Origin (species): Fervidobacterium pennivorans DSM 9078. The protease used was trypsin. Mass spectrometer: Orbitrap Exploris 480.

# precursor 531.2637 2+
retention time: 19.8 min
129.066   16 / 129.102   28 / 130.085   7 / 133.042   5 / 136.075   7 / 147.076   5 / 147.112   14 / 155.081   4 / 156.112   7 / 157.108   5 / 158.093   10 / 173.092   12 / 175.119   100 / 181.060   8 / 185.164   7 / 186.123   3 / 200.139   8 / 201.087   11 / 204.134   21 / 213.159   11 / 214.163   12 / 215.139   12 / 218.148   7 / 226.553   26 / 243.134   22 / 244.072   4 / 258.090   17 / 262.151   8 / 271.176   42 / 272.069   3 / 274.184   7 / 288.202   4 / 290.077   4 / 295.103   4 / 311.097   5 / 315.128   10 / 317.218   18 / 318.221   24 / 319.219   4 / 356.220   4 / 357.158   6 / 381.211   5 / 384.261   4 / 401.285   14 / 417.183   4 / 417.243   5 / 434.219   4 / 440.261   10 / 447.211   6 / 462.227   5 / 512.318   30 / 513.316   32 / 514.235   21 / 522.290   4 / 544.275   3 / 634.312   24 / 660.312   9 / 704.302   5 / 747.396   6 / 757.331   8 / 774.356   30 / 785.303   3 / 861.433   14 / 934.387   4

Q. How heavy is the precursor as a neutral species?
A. Neutral mass = 2 × (m/z − 1.00728) = 1060.513 Da.

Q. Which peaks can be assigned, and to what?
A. 175.119 is y1 | 262.151 is y2 | 462.227 is y4 | 634.312 is y6 | 747.396 is y7 | 861.433 is y8 | 201.087 is b2 | 315.128 is b3 | 157.108 is y1-H2O | 158.093 is y1-NH3 | 173.092 is a2

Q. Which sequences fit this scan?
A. AENLTAAESR (confidence 99%)